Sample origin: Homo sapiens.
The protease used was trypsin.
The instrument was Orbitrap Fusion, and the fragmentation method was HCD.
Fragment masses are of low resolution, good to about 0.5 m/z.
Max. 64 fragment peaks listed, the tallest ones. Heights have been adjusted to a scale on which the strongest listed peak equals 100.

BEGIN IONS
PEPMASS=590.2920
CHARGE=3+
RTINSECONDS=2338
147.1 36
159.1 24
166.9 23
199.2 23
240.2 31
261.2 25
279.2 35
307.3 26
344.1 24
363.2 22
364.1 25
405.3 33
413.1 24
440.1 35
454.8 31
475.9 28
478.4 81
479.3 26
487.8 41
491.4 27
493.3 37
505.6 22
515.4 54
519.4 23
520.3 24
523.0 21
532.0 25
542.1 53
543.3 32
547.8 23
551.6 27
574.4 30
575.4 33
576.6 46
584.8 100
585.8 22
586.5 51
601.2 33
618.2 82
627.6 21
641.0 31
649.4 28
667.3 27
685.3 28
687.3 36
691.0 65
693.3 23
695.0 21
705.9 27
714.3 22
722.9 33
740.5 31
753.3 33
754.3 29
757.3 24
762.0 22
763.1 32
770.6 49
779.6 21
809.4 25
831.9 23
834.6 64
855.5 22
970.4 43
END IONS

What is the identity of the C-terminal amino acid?
The residue is lysine (K).

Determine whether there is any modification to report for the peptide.
Yes, list carbamidomethylation on C6.

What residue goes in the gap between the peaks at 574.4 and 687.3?
Here the gap is 112.9, a match for leucine or isoleucine (L/I) with its residue mass of 113.1.

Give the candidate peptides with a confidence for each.
TGDKEC[+57.0215]PFFIKGNQK
Reliability: confident, 98%
Alternatives: none close

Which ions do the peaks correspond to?
147.1: y1+; 574.4: y5+; 687.3: y6+; 344.1: y6++; 491.4: y8++; 159.1: b2+; 691.0: b12++; 834.6: y14++ or y7+

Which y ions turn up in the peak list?
y1, y5, y6 and y8.

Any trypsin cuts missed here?
Missed after K4 and K11; count 2.

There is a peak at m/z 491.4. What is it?
m/z 491.4 corresponds to y8++, i.e. the last 8 residues (FFIKGNQK), charge 2+.